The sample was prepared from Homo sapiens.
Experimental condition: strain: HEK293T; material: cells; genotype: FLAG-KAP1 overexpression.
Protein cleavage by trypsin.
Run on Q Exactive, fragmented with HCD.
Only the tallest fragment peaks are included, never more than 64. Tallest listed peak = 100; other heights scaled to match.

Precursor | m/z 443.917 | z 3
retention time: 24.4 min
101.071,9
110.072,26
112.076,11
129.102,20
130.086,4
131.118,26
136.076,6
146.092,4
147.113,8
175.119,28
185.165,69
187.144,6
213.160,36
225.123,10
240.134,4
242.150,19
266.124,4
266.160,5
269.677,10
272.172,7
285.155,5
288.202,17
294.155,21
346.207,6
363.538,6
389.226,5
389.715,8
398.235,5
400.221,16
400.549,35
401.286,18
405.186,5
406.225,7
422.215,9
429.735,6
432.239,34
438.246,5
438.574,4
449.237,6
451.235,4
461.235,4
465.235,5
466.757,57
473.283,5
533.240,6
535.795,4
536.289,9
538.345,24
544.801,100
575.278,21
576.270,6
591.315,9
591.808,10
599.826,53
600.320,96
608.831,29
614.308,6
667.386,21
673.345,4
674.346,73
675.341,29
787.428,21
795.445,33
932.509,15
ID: IQK[+27.9949]HQEHILR (confidence 90%)
Modified residues: formylation on K3
Chemical formula: C58H96N20O16
Theoretical neutral mass: 1328.7313 Da
Explained intensity: 56%
Bonds covered: 9 of 9
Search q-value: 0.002
Protein match: Transcription intermediary factor 1-beta (TRIM28, Q13263)
Protein's organism: Homo sapiens
Measured neutral mass: 1328.729 Da
Assignments:
101.071,9 immonium Q
110.072,26 immonium H
112.076,11 ?
129.102,20 ?
130.086,4 ?
131.118,26 ?
136.076,6 ?
146.092,4 ?
147.113,8 ?
175.119,28 y1+
185.165,69 ?
187.144,6 ?
213.160,36 ?
225.123,10 b2-NH3+
240.134,4 ?
242.150,19 b2+
266.124,4 int HQ
266.160,5 int K[+27.9949]H-CO
269.677,10 y4++
272.172,7 ?
285.155,5 int QK[+27.9949]
288.202,17 y2+
294.155,21 int K[+27.9949]H
346.207,6 ?
363.538,6 y8+++
389.226,5 y6-H2O++
389.715,8 y6-NH3++
398.235,5 b3+
400.221,16 ?
400.549,35 ?
401.286,18 y3+
405.186,5 ?
406.225,7 y9+++
422.215,9 int QK[+27.9949]H
429.735,6 ?
432.239,34 ?
438.246,5 p-NH3+++
438.574,4 ?
449.237,6 ?
451.235,4 ?
461.235,4 ?
465.235,5 b7++
466.757,57 y7++
473.283,5 ?
533.240,6 ?
535.795,4 y8-H2O++
536.289,9 y8-NH3++
538.345,24 y4+
544.801,100 y8++
575.278,21 ?
576.270,6 ?
591.315,9 ?
591.808,10 ?
599.826,53 y9-H2O++
600.320,96 y9-NH3++
608.831,29 y9++
614.308,6 ?
667.386,21 y5+
673.345,4 ?
674.346,73 ?
675.341,29 ?
787.428,21 ?
795.445,33 y6+
932.509,15 y7+